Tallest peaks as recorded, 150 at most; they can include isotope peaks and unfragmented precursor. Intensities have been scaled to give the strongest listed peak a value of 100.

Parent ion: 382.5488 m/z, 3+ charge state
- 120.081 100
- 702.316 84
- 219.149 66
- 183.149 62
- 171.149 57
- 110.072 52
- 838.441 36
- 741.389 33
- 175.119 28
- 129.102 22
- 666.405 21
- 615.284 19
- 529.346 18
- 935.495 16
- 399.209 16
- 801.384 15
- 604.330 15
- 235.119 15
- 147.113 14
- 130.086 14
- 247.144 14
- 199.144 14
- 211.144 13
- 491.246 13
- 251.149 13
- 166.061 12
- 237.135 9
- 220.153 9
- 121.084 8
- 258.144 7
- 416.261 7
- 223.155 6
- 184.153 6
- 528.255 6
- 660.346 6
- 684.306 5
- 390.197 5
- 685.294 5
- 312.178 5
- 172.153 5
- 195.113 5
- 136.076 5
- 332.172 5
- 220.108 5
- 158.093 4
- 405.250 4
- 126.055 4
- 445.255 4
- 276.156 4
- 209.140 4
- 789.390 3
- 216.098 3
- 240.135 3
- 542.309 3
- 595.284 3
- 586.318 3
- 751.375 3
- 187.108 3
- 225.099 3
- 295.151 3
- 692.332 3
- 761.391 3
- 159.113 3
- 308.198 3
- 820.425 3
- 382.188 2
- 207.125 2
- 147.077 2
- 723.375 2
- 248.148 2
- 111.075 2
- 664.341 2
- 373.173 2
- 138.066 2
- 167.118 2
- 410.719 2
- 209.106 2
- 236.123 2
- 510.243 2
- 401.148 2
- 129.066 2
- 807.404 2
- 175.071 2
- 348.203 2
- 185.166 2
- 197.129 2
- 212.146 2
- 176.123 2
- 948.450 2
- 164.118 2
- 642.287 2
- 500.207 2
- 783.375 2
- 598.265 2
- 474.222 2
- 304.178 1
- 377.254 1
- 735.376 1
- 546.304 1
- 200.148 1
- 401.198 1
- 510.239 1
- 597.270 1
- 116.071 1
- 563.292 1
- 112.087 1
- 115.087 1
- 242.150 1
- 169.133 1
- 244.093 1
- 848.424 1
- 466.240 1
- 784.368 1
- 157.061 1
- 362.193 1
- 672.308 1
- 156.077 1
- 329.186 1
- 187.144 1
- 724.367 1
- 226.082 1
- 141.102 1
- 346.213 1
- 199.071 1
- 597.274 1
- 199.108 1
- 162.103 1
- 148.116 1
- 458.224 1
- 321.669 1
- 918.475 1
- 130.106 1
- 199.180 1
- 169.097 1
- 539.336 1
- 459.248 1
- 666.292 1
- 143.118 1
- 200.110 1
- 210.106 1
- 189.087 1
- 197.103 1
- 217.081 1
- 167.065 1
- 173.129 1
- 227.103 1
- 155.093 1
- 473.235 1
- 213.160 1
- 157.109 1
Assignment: PLPPHLTNEK - 0.99
Calculated mass: 1144.6241 Da
Precursor error: +0.4 ppm
Bonds covered: 8 of 9
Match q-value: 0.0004
Observed mass: 1144.625 Da
Order taken from the database: P1-L2
What each peak is:
183.15  a2
110.07  imm(H)
838.44  y7
741.39  y6
129.10  y1-H2O
935.50  y8
604.33  y5
147.11  y1
130.09  y1-NH3
211.14  b2
491.25  y4
258.14  y2-H2O
184.15  a2 iso1
660.35  internal PPHLTN
390.20  y3
332.17  internal PPH
405.25  b4
445.26  internal LPPH
276.16  y2
542.31  b5
586.32  y5-H2O
692.33  internal PHLTNE
308.20  b3
820.43  y7-H2O
723.38  y6-H2O
111.08  imm(H) iso1
373.17  y3-NH3
410.72  y7-H2O^2+
348.20  internal PHL
212.15  b2 iso1
474.22  y4-NH3
377.25  a4
546.30  internal PPHLT
563.29  internal PHLTN
466.24  internal HLTN
362.19  y6-H2O^2+
724.37  y6-NH3
148.12  y1 iso1
458.22  internal LTNE
918.48  y8-NH3
130.11  y1-H2O iso1
459.25  y8-H2O^2+
473.24  y4-H2O

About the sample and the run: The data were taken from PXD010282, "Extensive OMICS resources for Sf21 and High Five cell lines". Species in the dataset: Spodoptera frugiperda and Trichoplusia ni. Sample details: strain: Sf21; material: cells; extract: tryptic peptides, high pH reversed-phase prefractionated; method: MaxQuant Andromeda peak list, HCD FTMS. Enzymatic digestion was performed using trypsin. The software merged each recognised isotope cluster into one peak at charge 1.